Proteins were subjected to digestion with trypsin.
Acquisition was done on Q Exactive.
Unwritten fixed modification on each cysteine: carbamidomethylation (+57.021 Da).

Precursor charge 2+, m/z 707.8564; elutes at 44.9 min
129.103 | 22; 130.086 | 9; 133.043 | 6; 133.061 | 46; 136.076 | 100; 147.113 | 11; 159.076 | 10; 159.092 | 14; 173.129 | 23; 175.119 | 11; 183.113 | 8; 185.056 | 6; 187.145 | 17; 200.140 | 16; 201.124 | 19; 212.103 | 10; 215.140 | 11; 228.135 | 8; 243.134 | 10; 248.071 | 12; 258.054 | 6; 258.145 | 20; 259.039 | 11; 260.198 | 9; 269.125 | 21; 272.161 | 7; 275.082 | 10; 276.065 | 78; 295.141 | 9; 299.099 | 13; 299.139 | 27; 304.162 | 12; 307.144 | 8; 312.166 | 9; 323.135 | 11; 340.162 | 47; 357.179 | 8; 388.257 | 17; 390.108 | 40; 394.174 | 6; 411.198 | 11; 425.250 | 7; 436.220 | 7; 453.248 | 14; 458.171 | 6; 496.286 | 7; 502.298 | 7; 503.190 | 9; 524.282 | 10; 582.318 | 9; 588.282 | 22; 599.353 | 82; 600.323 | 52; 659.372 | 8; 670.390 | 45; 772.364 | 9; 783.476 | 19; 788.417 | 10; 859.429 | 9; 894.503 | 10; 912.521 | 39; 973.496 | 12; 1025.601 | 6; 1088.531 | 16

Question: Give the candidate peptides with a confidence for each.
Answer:
* DCNIELAPNGAIK (0.99)

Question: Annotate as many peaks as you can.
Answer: 129.103 [y1-H2O+], 130.086 [y1-NH3+], 133.043 [imm C(cam)], 147.113 [y1+], 248.071 [a2+], 258.054 [b2-H2O+], 260.198 [y2+], 269.125 [int. PNG], 276.065 [b2+], 340.162 [int. APNG], 357.179 [int. NIE], 388.257 [y4+], 390.108 [b3+], 453.248 [int. PNGAI], 502.298 [y5+], 503.190 [b4+], 599.353 [y6+], 670.390 [y7+], 783.476 [y8+], 894.503 [y9-H2O+], 912.521 [y9+], 1025.601 [y10+]

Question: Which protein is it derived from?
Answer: Rhodanese domain-containing protein (HMPREF9195_01707, A0AA87NT87, Treponema medium), residues 255 to 267.